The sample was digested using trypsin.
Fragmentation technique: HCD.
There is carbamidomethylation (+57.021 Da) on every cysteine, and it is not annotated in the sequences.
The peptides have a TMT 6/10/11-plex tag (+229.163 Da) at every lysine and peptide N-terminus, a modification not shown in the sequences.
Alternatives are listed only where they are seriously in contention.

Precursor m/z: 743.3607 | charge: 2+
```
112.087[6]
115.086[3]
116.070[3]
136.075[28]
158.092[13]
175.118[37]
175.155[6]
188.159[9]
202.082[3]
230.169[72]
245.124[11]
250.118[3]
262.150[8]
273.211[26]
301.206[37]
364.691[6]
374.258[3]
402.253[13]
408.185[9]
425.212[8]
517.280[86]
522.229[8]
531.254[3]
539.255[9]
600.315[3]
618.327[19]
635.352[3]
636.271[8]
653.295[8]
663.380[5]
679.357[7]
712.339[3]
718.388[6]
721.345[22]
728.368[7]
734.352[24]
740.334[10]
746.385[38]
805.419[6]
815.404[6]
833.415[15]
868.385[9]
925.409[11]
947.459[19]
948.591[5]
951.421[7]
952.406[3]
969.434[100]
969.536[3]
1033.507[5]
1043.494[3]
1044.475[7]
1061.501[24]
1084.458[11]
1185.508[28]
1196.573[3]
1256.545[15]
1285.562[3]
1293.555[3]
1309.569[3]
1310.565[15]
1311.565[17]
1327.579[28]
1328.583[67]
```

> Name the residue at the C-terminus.
Arginine, i.e. R.

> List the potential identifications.
ATDTQSNNYSR
Confidence in the match: near certain

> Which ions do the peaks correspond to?
- imm. R-NH3, 112.087
- imm. Y, 136.075
- y1-NH3+, 158.092
- y1+, 175.118
- internal SN, 202.082
- intact tag, 230.169
- y2-NH3+, 245.124
- y2+, 262.150
- a1+, 273.211
- b1+, 301.206
- a2+, 374.258
- b2+, 402.253
- y3-NH3+, 408.185
- y3+, 425.212
- b3+, 517.280
- y4-NH3+, 522.229
- y4+, 539.255
- b4-H2O+, 600.315
- b4+, 618.327
- y5-NH3+, 636.271
- y5+, 653.295
- a5+, 718.388
- b5-H2O+, 728.368
- p-H2O++, 734.352
- y6+, 740.334
- b5+, 746.385
- a6+, 805.419
- b6-H2O+, 815.404
- b6+, 833.415
- y7+, 868.385
- b7+, 947.459
- y8-H2O+, 951.421
- y8-NH3+, 952.406
- y8+, 969.434
- a8+, 1033.507
- b8-H2O+, 1043.494
- b8-NH3+, 1044.475
- b8+, 1061.501
- y9+, 1084.458
- y10+, 1185.508

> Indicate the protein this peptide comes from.
SAP domain-containing protein (CHLRE_11g467576v5, A0A2K3D7C1), residues 273 to 283.

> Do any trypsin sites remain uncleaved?
Missed sites: 0.